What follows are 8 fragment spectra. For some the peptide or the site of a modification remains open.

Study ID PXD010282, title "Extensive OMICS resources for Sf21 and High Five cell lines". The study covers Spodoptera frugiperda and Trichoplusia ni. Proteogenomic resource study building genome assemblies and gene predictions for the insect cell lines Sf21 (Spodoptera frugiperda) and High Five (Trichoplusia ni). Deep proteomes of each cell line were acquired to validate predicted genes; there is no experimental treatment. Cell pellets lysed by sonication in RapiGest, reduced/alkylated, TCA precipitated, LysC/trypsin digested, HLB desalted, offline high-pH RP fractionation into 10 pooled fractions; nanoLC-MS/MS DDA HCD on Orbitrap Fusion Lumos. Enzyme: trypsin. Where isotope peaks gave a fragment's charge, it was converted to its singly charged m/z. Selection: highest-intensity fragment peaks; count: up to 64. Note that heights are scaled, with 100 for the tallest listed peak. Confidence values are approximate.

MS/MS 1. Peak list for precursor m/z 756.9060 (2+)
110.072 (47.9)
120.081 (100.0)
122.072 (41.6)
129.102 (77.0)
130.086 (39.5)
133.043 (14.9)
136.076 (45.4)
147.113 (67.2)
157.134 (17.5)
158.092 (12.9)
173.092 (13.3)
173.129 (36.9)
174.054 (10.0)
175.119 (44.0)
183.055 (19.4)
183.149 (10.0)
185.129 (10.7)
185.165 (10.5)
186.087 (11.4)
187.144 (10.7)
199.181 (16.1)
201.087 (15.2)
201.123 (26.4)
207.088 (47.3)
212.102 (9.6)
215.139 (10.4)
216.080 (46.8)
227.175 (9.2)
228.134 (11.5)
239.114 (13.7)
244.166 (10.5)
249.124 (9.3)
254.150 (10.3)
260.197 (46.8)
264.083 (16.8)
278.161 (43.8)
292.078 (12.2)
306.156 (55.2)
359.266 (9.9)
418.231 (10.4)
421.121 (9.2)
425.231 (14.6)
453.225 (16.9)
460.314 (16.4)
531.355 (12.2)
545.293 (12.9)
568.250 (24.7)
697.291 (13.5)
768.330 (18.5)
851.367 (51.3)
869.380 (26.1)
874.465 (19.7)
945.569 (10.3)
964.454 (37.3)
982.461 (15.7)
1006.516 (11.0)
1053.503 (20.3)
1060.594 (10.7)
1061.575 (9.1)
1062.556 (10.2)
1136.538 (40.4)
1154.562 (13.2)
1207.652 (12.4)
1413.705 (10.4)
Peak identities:
147.113 y1 +K
260.197 y2 +L
460.314 y4 +VT
531.355 y5 +A
982.461 b8
1053.503 b9 +A
129.102 y1-H2O
130.086 y1-NH3
964.454 b8-H2O
110.072 imm(H)
120.081 imm(F)
Peptide matches:
  DPDIHEKFAVTLK 0.60
Measured neutral mass: 1511.797 Da

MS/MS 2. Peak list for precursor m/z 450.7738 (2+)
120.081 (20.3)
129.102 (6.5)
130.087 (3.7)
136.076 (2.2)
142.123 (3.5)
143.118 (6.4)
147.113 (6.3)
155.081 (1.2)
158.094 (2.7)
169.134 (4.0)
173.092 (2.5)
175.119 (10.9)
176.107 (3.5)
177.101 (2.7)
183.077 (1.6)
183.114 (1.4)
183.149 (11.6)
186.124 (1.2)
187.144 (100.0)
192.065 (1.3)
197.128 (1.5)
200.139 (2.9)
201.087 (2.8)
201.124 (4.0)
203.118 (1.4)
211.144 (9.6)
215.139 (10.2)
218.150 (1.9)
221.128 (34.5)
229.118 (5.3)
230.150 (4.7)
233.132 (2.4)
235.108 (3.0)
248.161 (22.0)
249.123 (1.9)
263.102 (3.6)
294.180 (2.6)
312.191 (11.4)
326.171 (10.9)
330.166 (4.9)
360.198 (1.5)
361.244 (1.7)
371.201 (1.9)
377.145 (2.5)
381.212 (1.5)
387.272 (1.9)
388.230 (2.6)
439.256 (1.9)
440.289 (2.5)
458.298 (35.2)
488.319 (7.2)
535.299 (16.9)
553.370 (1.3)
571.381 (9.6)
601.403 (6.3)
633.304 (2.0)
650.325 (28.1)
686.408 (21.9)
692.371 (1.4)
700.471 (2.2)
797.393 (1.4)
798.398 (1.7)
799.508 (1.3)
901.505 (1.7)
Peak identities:
147.113 y1 +K
248.161 y2 +T
361.244 y3 +I
458.298 y4 +P
571.381 y5 +L
686.408 y6 +D
215.139 b2 +TL
330.166 b3 +D
129.102 y1-H2O
130.087 y1-NH3
230.150 y2-H2O
440.289 y4-H2O
553.370 y5-H2O
197.128 b2-H2O
187.144 a2
183.149 internal LP-CO
201.124 internal LD-CO
211.144 internal LP
229.118 internal LD
294.180 internal PIT-H2O
312.191 internal PIT
326.171 internal DLP
439.256 internal LDLP
Peptide matches:
  TLDLPITK 0.99
Bonds covered: 6 of 7
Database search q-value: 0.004
From protein: pseudouridine 5'-phosphatase (LOC118277998, A0A2H1WL50)
Location: 70-77
Measured neutral mass: 899.533 Da

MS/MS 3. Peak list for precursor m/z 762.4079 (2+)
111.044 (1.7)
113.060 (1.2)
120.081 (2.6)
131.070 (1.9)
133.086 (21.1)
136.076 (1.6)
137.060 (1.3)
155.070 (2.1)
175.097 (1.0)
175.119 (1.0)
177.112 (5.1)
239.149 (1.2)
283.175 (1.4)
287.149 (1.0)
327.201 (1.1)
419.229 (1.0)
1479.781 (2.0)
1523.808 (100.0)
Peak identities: none made
Peptide matches: none found
Measured neutral mass: 1522.801 Da

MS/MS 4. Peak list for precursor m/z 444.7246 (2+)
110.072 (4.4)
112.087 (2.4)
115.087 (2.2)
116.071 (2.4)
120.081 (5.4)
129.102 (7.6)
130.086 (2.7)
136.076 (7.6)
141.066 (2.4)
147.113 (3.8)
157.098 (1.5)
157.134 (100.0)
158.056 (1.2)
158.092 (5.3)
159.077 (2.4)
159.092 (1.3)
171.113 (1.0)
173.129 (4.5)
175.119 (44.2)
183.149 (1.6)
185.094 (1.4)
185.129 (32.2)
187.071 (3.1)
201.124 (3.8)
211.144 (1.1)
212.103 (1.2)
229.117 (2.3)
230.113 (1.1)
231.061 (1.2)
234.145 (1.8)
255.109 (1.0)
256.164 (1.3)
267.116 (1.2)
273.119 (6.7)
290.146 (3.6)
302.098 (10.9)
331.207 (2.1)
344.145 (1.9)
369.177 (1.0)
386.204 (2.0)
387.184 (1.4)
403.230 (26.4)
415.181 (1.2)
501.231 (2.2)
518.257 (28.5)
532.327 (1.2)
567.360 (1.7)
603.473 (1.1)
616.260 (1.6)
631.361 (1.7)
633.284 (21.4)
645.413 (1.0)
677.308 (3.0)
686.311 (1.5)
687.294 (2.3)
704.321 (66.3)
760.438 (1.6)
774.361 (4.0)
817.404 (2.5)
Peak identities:
175.119 y1 +R
290.146 y2 +D
403.230 y3 +L
518.257 y4 +D
633.284 y5 +D
704.321 y6 +A
817.404 y7 +L
185.129 b2 +AL
256.164 b3 +A
158.092 y1-NH3
273.119 y2-NH3
386.204 y3-NH3
501.231 y4-NH3
616.260 y5-NH3
686.311 y6-H2O
687.294 y6-NH3
157.134 a2
159.077 internal AD-CO
187.071 internal AD
201.124 internal DL-CO
229.117 internal DL
231.061 internal DD
302.098 internal ADD
344.145 internal DDL
415.181 internal LADD
112.087 imm(R-NH3)
Peptide matches:
  ALADDLDR 0.99
Bonds covered: 7 of 7
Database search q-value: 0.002
Measured neutral mass: 887.435 Da

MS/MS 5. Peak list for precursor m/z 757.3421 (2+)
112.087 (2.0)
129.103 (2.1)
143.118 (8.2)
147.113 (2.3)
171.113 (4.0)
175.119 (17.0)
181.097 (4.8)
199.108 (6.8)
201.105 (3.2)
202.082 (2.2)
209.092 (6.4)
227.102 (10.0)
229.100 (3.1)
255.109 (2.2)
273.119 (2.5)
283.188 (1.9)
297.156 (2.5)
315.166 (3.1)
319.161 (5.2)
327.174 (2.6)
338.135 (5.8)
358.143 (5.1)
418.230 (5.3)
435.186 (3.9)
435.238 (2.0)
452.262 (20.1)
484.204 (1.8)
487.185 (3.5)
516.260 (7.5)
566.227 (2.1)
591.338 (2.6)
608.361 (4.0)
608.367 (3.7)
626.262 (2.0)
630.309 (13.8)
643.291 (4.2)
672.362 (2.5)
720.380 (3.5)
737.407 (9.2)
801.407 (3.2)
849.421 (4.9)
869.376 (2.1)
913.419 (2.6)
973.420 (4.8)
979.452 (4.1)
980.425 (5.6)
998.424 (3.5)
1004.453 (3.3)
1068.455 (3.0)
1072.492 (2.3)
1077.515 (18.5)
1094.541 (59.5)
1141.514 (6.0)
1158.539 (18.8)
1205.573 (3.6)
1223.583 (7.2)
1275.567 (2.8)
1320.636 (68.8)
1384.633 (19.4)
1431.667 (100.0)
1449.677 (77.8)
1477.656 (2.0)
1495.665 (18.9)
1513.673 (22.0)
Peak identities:
175.119 y1 +R
516.260 y4 +PPM[+15.9949]
672.362 y5 +R
801.407 y6 +E
1158.539 y9 +PME
1384.633 y11 +PE
227.102 b2 +EP
998.424 b8
452.262 y4-CH4SO
608.361 y5-CH4SO
737.407 y6-CH4SO
913.419 y7-NH3
1094.541 y9-CH4SO
1141.514 y9-NH3
1223.583 y10-CH4SO
1320.636 y11-CH4SO
209.092 b2-H2O
338.135 b3-H2O
435.186 b4-H2O
566.227 b5-H2O
1275.567 b11-CH4SO
199.108 a2
1513.673 precursor
112.087 imm(R-NH3)
Peptide matches:
  EPEPMEERPPM[+15.9949]R 0.99
Bonds covered: 7 of 11
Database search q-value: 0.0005
From protein: Plasminogen activator inhibitor 1 RNA-binding protein (LOC118266810, A0A2H1WD76)
Location: 360-371
Measured neutral mass: 1512.670 Da

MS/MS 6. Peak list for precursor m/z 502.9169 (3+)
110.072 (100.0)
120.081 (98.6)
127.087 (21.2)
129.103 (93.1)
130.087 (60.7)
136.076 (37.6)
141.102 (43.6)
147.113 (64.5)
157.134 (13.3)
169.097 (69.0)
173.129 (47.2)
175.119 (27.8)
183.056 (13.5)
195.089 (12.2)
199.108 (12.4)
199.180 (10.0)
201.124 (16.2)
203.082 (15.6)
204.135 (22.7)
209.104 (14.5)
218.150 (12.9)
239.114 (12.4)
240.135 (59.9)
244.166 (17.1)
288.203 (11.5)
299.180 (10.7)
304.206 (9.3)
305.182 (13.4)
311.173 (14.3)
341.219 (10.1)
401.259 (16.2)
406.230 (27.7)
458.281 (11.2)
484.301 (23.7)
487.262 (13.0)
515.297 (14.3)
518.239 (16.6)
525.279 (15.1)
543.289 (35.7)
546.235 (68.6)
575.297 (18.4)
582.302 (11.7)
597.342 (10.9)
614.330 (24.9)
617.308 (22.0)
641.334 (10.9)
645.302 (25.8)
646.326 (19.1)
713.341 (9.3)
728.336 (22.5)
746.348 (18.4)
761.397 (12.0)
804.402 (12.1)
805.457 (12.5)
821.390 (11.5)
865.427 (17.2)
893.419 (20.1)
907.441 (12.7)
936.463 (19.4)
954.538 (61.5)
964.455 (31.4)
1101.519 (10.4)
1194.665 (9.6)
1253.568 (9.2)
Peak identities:
147.113 y1 +K
218.150 y2 +A
305.182 y3 +S
406.230 y4 +T
543.289 y5 +H
614.330 y6 +A
761.397 y7 +F
546.235 b4
645.302 b5 +V
746.348 b6 +T
893.419 b7 +F
964.455 b8 +A
1101.519 b9 +H
129.103 y1-H2O
130.087 y1-NH3
201.124 y2-NH3
525.279 y5-H2O
728.336 b6-H2O
518.239 a4
617.308 a5
865.427 a7
936.463 a8
209.104 internal AH
239.114 internal HT
110.072 imm(H)
120.081 imm(F)
Peptide matches:
  MREEVTFAHTSAK 0.99
Bonds covered: 9 of 12
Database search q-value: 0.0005
Measured neutral mass: 1505.729 Da

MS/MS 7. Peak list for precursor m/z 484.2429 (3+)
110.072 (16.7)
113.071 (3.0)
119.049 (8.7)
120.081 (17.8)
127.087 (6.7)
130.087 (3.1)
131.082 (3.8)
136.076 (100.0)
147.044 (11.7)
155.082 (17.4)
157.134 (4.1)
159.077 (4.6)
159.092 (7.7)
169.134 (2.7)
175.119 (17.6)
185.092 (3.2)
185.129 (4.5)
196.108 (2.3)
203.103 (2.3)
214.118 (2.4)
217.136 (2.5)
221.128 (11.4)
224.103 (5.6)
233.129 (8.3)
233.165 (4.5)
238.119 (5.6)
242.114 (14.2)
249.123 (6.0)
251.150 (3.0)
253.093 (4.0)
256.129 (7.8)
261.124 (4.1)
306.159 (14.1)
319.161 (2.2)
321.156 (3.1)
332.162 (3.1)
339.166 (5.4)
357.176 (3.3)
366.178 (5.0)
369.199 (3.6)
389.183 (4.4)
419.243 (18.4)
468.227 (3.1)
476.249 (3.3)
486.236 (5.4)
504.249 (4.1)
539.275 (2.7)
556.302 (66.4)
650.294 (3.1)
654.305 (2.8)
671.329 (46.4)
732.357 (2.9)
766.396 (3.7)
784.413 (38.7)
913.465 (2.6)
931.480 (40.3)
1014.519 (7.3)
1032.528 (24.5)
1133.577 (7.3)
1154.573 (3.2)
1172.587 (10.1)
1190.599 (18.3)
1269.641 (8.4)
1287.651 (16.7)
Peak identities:
175.119 y1 +R
306.159 y2 +M
419.243 y3 +L
556.302 y4 +H
671.329 y5 +D
784.413 y6 +I
931.480 y7 +F
1032.528 y8 +T
1133.577 y9 +T
1190.599 y10 +G
1287.651 y11 +P
261.124 b2 +YP
539.275 y4-NH3
654.305 y5-NH3
766.396 y6-H2O
913.465 y7-H2O
1014.519 y8-H2O
1172.587 y10-H2O
1269.641 y11-H2O
233.129 a2
127.087 internal PG-CO
131.082 internal GT-CO
155.082 internal PG
159.077 internal GT
185.092 internal TT-H2O
203.103 internal TT
221.128 internal TF-CO
238.119 internal PGT-H2O
249.123 internal TF
251.150 internal HL
253.093 internal DH
256.129 internal PGT
357.176 internal PGTT
366.178 internal IDH
504.249 internal PGTTF
110.072 imm(H)
120.081 imm(F)
136.076 imm(Y)
Peptide matches:
  YPGTTFIDHLMR 0.99
Bonds covered: 11 of 11
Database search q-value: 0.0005
Measured neutral mass: 1449.707 Da

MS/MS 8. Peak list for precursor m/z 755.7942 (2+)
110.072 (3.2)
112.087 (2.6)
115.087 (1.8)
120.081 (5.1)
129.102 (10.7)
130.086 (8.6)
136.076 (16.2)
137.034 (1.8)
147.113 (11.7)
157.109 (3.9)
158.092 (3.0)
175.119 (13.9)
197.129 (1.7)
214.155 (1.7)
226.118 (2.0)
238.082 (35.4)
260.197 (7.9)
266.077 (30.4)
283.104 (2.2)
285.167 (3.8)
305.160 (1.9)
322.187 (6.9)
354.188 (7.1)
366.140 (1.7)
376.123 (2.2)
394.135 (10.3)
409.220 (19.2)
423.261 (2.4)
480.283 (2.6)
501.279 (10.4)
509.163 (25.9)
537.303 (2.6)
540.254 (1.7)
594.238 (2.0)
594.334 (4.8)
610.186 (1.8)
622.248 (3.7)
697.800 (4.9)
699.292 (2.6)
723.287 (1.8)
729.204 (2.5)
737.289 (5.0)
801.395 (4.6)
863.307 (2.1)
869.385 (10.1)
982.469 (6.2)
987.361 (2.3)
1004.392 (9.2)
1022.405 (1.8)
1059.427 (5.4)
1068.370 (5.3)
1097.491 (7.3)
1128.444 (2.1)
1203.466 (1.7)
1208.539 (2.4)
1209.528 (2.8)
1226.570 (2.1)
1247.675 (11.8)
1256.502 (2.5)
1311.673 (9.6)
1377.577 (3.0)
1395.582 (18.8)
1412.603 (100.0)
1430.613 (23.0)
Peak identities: none made
Peptide matches: unknown
Measured neutral mass: 1509.574 Da